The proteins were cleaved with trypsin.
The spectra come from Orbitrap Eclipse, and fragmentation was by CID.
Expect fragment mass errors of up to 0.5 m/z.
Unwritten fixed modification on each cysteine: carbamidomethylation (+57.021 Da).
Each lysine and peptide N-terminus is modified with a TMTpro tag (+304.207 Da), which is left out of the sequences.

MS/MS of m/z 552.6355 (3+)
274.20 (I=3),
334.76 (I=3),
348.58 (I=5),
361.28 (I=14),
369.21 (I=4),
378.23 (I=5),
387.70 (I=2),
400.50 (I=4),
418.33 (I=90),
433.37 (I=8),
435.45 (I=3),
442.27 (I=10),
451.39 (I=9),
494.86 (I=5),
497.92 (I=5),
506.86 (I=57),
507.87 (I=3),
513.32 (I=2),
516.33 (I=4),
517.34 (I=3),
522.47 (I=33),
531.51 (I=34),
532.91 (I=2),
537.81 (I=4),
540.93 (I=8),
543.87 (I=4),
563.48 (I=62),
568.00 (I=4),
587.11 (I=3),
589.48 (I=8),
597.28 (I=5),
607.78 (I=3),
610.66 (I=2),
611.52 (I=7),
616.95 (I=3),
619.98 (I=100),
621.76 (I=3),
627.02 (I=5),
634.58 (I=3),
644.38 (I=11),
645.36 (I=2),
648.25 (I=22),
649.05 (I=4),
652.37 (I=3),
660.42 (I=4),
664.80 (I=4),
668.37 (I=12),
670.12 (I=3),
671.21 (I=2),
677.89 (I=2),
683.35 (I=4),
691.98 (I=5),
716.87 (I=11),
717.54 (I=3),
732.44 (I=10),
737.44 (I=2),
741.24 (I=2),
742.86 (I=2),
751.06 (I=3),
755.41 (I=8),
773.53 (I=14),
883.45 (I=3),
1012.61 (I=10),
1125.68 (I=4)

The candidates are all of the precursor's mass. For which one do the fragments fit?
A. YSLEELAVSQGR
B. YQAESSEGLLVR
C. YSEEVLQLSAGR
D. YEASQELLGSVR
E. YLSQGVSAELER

Selected: D, YEASQELLGSVR. Count of matched b and y ions: 3 for A, 5 for B, 0 for C, 15 for D and 4 for E.

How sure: 99%
Assignments:
274.20 → y2
361.28 → y3
418.33 → y4
442.27 → y8-H2O++ or b5++
451.39 → y8++
494.86 → y9++
506.86 → b6++
531.51 → y5
563.48 → b7++
597.28 → b2
619.98 → b8++
644.38 → y6
645.36 → y6 isotope
648.25 → b9++
668.37 → b3
691.98 → b10++
732.44 → b11-H2O++
737.44 → b4-H2O
755.41 → b4
773.53 → y7
883.45 → b5
1012.61 → b6
1125.68 → b7